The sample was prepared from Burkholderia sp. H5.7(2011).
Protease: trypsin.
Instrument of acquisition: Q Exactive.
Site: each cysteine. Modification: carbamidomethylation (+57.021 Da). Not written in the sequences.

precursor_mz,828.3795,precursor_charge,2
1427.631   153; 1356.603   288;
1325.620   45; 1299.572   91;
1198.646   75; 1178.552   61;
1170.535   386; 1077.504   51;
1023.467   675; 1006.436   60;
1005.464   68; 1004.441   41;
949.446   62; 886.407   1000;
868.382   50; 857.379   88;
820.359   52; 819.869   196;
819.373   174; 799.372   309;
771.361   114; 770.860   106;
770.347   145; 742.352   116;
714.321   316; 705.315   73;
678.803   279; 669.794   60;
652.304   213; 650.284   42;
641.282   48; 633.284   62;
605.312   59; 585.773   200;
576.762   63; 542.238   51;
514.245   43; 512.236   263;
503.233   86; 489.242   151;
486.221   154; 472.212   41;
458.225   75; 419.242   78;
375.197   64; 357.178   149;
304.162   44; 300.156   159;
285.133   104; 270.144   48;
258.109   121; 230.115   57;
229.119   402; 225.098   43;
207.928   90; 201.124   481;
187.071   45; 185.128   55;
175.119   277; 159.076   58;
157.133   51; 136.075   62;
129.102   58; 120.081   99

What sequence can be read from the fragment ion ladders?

For precursor m/z 828.3795 and charge 2+: neutral mass 1654.744 Da.

Series: y; read from: C-terminus; start: water plus a proton (19.018):
y1 175.119: +156.101 = R
y2 304.162: +129.043 = E
y3 375.197: +71.035 = A
y4 489.242: +114.045 = N
y5 652.304: +163.062 = Y
y6 799.372: +147.068 = F
y7 886.407: +87.035 = S
y8 1023.467: +137.060 = H
y9 1170.535: +147.068 = F
y10 1299.572: +129.037 = E
y11 1356.603: +57.031 = G
y12 1427.631: +71.028 = A
Step from the final y ion to the whole peptide (MH+): 228.12 = a gap that may be D + L/I, or E + V (this step gives no order)

Stepping through the b ions from the N-terminus, beginning from a proton (1.007):
b2 229.119: +228.112 = a gap that may be D + L/I, or E + V, or M + P (this step gives no order)
b3 300.156: +71.037 = A
b4 357.178: +57.022 = G
b5 486.221: +129.043 = E
b6 633.284: +147.063 = F
b7 770.347: +137.063 = H
b8 857.379: +87.032 = S
b9 1004.441: +147.062 = F

Together the steps give <228.112>AGEFHSFYNAER, with each open stretch written as its mass.

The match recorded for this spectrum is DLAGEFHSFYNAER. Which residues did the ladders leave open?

DL weighs 228.111, for the gap of 228.112.
Whole peptide: calculated 1654.738 Da, measured 1654.744.

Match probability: 99%
Fragment annotation: 175.119 [y1] | 304.162 [y2] | 375.197 [y3] | 489.242 [y4] | 652.304 [y5] | 799.372 [y6] | 886.407 [y7] | 1023.467 [y8] | 512.236 [y8++] | 1170.535 [y9] | 585.773 [y9++] | 1299.572 [y10] | 650.284 [y10++] | 1356.603 [y11] | 678.803 [y11++] | 1427.631 [y12] | 714.321 [y12++] | 770.860 [y13++] | 229.119 [b2] | 300.156 [b3] | 357.178 [b4] | 486.221 [b5] | 633.284 [b6] | 770.347 [b7] | 857.379 [b8] | 1004.441 [b9] | 641.282 [b11++] | 472.212 [y4-NH3] | 1005.464 [y8-H2O] | 1006.436 [y8-NH3] | 503.233 [y8-H2O++] | 576.762 [y9-H2O++] | 669.794 [y11-H2O++] | 705.315 [y12-H2O++] | 201.124 [a2] | 458.225 [a5] | 742.352 [a7] | 819.373 [precursor-H2O++] | 819.869 [precursor-NH3++] | 157.133 [int. LA-CO] | 159.076 [int. GE-CO] | 185.128 [int. LA] | 187.071 [int. GE] | 225.098 [int. HS] | 258.109 [int. AGE] | 285.133 [int. FH] | 120.081 [imm(F)] | 136.075 [imm(Y)] | 771.361 [y13++ isotope]